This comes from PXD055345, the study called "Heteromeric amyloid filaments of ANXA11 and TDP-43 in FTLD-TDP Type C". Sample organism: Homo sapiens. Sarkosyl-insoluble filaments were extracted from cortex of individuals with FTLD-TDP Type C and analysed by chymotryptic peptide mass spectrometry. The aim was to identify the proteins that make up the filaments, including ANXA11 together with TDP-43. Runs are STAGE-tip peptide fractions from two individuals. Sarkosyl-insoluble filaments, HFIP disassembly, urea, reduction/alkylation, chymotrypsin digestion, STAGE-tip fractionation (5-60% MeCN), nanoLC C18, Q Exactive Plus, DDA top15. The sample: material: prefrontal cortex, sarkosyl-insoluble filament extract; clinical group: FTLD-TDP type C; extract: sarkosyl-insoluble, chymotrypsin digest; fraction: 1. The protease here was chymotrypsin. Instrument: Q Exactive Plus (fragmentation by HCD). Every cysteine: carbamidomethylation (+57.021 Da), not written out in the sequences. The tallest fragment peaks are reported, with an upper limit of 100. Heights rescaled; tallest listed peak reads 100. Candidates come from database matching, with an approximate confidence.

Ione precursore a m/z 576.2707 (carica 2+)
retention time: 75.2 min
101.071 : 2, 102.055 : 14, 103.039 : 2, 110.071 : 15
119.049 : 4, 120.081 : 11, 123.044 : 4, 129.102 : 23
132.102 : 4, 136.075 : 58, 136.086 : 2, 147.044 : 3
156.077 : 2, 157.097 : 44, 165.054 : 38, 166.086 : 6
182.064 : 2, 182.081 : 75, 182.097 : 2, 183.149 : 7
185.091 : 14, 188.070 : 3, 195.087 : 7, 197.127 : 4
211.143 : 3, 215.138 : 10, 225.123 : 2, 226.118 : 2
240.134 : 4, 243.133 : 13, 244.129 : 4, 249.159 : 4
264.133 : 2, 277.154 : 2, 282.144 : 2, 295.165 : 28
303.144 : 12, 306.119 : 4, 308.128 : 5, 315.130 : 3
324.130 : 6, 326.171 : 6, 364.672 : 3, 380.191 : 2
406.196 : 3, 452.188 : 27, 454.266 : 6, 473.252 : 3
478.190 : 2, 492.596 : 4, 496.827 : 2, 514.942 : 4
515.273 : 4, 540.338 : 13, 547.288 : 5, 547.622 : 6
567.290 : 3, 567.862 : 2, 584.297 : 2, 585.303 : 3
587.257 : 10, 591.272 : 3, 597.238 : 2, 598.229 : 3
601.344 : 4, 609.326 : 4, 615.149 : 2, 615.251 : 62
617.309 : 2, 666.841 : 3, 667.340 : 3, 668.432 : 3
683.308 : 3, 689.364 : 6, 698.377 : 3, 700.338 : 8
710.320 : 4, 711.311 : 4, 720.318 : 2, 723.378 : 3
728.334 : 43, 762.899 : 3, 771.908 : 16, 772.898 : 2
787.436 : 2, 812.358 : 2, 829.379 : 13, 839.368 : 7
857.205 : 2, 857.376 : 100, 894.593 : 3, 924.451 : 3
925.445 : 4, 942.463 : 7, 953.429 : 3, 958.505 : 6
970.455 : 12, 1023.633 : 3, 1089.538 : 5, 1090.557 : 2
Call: HGEQYLELY
Estimated probability: 0.99
Monoisotopic mass: 1150.5295 Da
Explained intensity: 60%
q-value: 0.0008
Species: Homo sapiens
Precursor neutral mass: 1150.527 Da
Assignments: {"y1 +Y": 182.08, "y2 +L": 295.17, "b2 +HG": 195.09, "b3 +E": 324.13, "b4 +Q": 452.19, "b5 +Y": 615.25, "b5^2": 308.13, "b6 +L": 728.33, "b6^2": 364.67, "b7 +E": 857.38, "b8 +L": 970.46, "y2-H2O": 277.15, "y3-H2O": 406.20, "b3-H2O": 306.12, "b5-H2O": 597.24, "b5-NH3": 598.23, "b6-H2O": 710.32, "b6-NH3": 711.31, "b7-H2O": 839.37, "b8-NH3": 953.43, "a5": 587.26, "a6": 700.34, "a7": 829.38, "a8": 942.46, "internal LE-CO": 215.14, "internal LE-H2O": 225.12, "internal LE": 243.13, "internal GEQ": 315.13, "internal GEQY": 478.19, "immonium Q": 101.07, "immonium E": 102.06, "immonium H": 110.07, "immonium Y": 136.08}